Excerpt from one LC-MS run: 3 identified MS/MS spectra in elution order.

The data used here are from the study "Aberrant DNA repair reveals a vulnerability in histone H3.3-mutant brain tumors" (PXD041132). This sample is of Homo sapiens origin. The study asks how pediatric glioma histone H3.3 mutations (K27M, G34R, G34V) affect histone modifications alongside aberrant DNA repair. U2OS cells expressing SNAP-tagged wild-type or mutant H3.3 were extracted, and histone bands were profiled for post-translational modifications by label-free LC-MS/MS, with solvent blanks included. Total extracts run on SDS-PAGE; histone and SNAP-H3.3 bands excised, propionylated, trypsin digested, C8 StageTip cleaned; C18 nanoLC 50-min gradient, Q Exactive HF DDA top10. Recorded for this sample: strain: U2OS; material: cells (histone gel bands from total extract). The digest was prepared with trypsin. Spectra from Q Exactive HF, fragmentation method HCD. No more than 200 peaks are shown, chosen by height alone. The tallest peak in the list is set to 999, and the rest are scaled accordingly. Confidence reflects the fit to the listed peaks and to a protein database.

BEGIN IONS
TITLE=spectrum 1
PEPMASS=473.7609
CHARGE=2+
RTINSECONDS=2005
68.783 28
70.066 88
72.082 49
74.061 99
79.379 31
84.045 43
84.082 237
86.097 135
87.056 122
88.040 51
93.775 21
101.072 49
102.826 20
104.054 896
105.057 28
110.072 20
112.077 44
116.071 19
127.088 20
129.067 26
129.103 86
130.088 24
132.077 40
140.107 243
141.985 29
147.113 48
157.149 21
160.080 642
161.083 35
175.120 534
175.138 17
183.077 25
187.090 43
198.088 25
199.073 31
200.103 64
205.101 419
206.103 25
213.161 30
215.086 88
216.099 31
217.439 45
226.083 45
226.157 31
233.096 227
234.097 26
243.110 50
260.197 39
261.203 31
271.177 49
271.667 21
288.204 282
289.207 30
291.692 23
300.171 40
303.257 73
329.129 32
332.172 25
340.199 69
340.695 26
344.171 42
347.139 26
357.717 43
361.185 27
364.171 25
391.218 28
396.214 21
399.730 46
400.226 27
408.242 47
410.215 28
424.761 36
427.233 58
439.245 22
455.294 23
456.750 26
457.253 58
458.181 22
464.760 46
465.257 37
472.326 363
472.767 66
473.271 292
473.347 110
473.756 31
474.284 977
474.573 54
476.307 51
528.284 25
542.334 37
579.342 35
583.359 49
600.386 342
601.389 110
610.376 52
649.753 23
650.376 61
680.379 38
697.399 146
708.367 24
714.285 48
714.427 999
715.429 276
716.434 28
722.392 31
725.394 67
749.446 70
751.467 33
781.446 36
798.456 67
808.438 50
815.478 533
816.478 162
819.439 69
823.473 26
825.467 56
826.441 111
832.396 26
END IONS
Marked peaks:
- 74.06: immonium T
- 84.05: immonium Q-NH3
- 86.10: immonium L/I
- 87.06: immonium N
- 101.07: immonium Q
- 104.05: immonium M
- 105.06: immonium M isotope
- 175.12: y1
- 198.09: TN-H2O internal
- 205.10: a2
- 206.10: a2 isotope
- 215.09: b2-H2O
- 216.10: TN internal
- 233.10: b2
- 234.10: b2 isotope
- 243.11: NQ internal
- 271.18: y2-NH3
- 288.20: y2
- 289.21: y2 isotope
- 329.13: b3-H2O
- 347.14: b3
- 357.72: y5++
- 399.73: y6-NH3++
- 408.24: y6++
- 427.23: NQK(prop) internal
- 464.76: precursor-H2O++
- 583.36: y4-NH3
- 600.39: y4
- 601.39: y4 isotope
- 697.40: y5-NH3
- 714.43: y5
- 715.43: y5 isotope
- 716.43: y5 2nd isotope
- 798.46: y6-NH3
- 815.48: y6
- 816.48: y6 isotope
ID: MTNQK(prop)IR 0.90
PTMs: propionylation on K5
Order taken from the database: Q4-K5

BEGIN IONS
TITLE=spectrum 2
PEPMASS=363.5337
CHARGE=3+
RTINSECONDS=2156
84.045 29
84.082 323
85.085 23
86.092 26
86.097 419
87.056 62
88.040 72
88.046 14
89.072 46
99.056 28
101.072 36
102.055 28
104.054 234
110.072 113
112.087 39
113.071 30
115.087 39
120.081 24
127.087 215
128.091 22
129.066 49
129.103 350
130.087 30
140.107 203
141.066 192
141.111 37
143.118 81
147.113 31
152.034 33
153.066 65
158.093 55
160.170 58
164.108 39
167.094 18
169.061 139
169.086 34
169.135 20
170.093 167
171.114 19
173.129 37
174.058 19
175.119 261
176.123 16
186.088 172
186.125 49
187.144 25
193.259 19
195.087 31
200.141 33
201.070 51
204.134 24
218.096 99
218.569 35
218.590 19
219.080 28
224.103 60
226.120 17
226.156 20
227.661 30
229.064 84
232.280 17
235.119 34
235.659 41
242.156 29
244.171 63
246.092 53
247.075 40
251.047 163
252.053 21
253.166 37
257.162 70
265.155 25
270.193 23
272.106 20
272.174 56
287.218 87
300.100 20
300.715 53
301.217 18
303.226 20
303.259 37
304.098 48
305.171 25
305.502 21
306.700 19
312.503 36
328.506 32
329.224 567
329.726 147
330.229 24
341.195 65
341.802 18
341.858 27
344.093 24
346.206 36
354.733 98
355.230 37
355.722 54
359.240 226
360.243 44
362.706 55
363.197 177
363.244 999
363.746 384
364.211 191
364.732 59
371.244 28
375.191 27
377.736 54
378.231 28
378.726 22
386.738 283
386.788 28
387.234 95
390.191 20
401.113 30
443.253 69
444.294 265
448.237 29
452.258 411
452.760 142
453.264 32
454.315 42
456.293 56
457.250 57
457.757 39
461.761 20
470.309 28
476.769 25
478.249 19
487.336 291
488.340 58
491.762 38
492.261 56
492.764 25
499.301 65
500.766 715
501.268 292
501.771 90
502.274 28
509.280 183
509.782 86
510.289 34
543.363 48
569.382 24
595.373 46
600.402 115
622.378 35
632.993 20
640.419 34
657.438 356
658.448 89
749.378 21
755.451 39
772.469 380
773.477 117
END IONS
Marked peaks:
- 84.08: immonium K-NH3
- 85.09: immonium K-NH3 isotope
- 86.10: immonium L/I
- 87.06: immonium N
- 88.04: immonium D
- 104.05: immonium M
- 112.09: immonium R-NH3
- 143.12: GL-CO internal
- 158.09: a2
- 169.06: b2-NH3
- 171.11: GL internal
- 175.12: y1
- 176.12: y1 isotope
- 186.09: b2
- 218.10: NM-CO internal
- 219.08: MD-CO internal
- 235.66: y3-NH3++
- 244.17: y3++
- 246.09: NM internal
- 247.08: MD internal
- 300.10: b3-NH3
- 300.72: y4++
- 301.22: y4++ isotope
- 304.10: MDG internal
- 329.22: y5++
- 329.73: y5++ isotope
- 330.23: y5++ 2nd isotope
- 359.24: y2
- 360.24: y2 isotope
- 377.74: y6-H2O++
- 386.74: y6++
- 443.25: y7-H2O++
- 452.26: y7++
- 452.76: y7++ isotope
- 453.26: y7++ 2nd isotope
- 470.31: y3-NH3
- 487.34: y3
- 488.34: y3 isotope
- 500.77: y8-NH3++
- 501.27: y8-NH3++ isotope
- 501.77: y8-NH3++ 2nd isotope
- 502.27: y8-NH3++ 3rd isotope
- 509.28: y8++
- 509.78: y8++ isotope
- 640.42: y5-NH3
- 657.44: y5
- 772.47: y6
- 773.48: y6 isotope
ID: ANMDGLKK(prop)R 0.90
PTMs: propionylation on K8
Order taken from the database: none

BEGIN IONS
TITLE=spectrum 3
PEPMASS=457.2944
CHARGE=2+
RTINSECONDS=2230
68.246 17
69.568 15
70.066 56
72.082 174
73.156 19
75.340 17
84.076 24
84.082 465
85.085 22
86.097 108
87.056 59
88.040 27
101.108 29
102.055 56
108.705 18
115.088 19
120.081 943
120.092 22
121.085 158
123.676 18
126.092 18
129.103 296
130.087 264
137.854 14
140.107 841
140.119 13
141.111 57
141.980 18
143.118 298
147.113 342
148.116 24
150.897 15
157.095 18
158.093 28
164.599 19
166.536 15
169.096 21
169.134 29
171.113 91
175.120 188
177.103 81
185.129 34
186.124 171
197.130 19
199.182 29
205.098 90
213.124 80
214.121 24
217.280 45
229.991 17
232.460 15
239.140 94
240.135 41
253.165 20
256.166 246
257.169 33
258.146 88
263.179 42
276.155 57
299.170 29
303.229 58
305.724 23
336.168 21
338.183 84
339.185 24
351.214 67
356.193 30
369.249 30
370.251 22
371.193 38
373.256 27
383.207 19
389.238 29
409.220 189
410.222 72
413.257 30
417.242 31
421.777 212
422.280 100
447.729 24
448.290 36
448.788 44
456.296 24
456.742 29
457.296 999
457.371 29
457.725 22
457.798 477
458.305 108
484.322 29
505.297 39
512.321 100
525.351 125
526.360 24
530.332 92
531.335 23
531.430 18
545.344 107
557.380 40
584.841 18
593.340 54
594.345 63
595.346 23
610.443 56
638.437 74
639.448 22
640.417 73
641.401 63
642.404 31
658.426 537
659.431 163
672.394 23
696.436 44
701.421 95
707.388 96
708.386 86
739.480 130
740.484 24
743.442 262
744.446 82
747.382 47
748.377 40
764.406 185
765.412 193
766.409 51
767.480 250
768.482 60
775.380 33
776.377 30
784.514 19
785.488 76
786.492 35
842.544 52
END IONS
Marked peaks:
- 84.08: immonium K-NH3
- 85.09: immonium K-NH3 isotope
- 86.10: immonium L/I
- 101.11: immonium K
- 102.06: immonium E
- 129.10: y1-H2O
- 130.09: y1-NH3
- 147.11: y1
- 148.12: y1 isotope
- 239.14: b2-NH3
- 256.17: b2
- 257.17: b2 isotope
- 258.15: y2-H2O
- 263.18: b4++
- 276.16: y2
- 369.25: b3
- 389.24: y3
- 421.78: y6++
- 422.28: y6++ isotope
- 448.29: precursor-H2O++
- 448.79: precursor-NH3++
- 457.30: precursor++
- 457.80: precursor++ isotope
- 512.32: LRIE internal
- 525.35: b4
- 545.34: y4
- 610.44: a5
- 638.44: b5
- 640.42: y5-H2O
- 641.40: y5-NH3
- 642.40: y5-NH3 isotope
- 658.43: y5
- 659.43: y5 isotope
- 739.48: a6
- 740.48: a6 isotope
- 767.48: b6
- 768.48: b6 isotope
- 842.54: y6
ID: AK(prop)LRIEK 0.90
PTMs: propionylation on K2
Order taken from the database: none